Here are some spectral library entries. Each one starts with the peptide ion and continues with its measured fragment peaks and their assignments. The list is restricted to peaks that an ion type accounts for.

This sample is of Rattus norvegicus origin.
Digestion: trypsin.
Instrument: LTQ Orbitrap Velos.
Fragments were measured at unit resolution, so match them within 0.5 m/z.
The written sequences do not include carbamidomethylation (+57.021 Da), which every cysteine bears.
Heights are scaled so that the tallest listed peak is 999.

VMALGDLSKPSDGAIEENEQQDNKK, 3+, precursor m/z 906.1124
751.87 ... 485 "y13^2+"
829.58 ... 832 "y23^3+"
853.05 ... 310 "y15^2+"
889.55 ... 453 "y7"
915.30 ... 154 "b9"
965.95 ... 414 "y17^2+"
970.03 ... 174 "b19-H2O^2+"
1009.20 ... 855 "y18^2+"
1065.60 ... 405 "y19^2+"
1151.67 ... 999 "y21^2+"
1208.24 ... 234 "y22^2+"
1243.75 ... 446 "y23^2+"
Reliability: 0.99

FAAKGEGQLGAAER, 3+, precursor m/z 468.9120
219.04 ... 96 "b2"
395.10 ... 320 "b8^2+"
446.19 ... 302 "y4"
447.37 ... 111 "y4 iso1"
451.59 ... 976 "b9^2+"
480.42 ... 146 "b10^2+"
503.19 ... 999 "y5"
504.31 ... 206 "y5 iso1"
551.25 ... 104 "b12^2+"
558.49 ... 257 "y11^2+"
593.99 ... 348 "y12^2+"
616.06 ... 167 "b13^2+ or y6"
789.43 ... 240 "b8"
790.29 ... 126 "b8 iso1"
Reliability: 0.99

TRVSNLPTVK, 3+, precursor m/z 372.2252
222.54 ... 126 "b4^2+ or y4^2+"
270.91 ... 123 "b5-H2O^2+ or y5-NH3^2+"
279.37 ... 51 "y5^2+"
327.48 ... 305 "b6-H2O^2+ or y6-H2O^2+"
336.21 ... 999 "y6^2+ or b6^2+"
347.27 ... 52 "y3"
444.29 ... 790 "y4 or b4"
484.82 ... 21 "b9^2+"
557.50 ... 40 "y5"
558.30 ... 74 "b5"
559.41 ... 20 "b5 iso1"
671.50 ... 91 "y6 or b6"
Reliability: 0.99